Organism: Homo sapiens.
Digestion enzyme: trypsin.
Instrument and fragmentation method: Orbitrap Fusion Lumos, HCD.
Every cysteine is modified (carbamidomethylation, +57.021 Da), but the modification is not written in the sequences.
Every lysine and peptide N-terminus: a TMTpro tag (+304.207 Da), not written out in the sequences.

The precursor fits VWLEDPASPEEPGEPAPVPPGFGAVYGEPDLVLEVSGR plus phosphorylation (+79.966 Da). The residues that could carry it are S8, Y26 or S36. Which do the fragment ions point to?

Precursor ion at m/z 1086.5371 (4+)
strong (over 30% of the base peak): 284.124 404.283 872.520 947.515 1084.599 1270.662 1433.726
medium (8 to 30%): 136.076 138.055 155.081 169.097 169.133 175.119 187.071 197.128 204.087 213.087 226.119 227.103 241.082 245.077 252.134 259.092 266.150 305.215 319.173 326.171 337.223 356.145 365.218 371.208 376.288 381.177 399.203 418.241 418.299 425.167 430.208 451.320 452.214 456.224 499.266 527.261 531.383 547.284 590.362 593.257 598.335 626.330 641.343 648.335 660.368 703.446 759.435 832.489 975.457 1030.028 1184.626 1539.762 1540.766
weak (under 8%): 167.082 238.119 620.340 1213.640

The residue carrying it is S8: VWLEDPAS(+79.97)PEEPGEPAPVPPGFGAVYGEPDLVLEVSGR. A modification at S8 accounts for y20++ at 1030.028 and y13 at 1433.726, whereas one at Y26 does not. Fits S8, not S36: y8 at 872.520, y10 at 1084.599 and y12 at 1270.662.

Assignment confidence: near certain
Fragment ions: 947.515 = b5; 1084.599 = y10; 404.283 = b1; 284.124 = int DPA; 872.520 = y8; 1270.662 = y12; 1433.726 = y13; 527.261 = int PPGFGA; 1030.028 = y20++; 590.362 = b2; 136.076 = Y immonium; 832.489 = b4; 1184.626 = b8-H3PO4; 703.446 = b3; 169.133 = int PV-CO; 155.081 = int PG; 660.368 = y6; 213.087 = int DP; 418.241 = y4; 169.097 = int PA; 266.150 = int PAP; 452.214 = int PGEPA; 365.218 = int PAPV; 326.171 = int PDL; 305.215 = whole tag; 245.077 = int ED; 376.288 = a1; 227.103 = int PE; 547.284 = y5; 356.145 = int PEE; 399.203 = int PPGF; 187.071 = int GE; 456.224 = int PPGFG; 381.177 = int PGEP; 759.435 = y7; 175.119 = y1; 430.208 = int PGFGA; 241.082 = int EE-H2O; 252.134 = int PPG; 197.128 = int PV; 259.092 = int EE; 319.173 = y3; 1540.766 = b11-H3PO4 iso1; 1539.762 = b11-H3PO4; 1213.640 = y11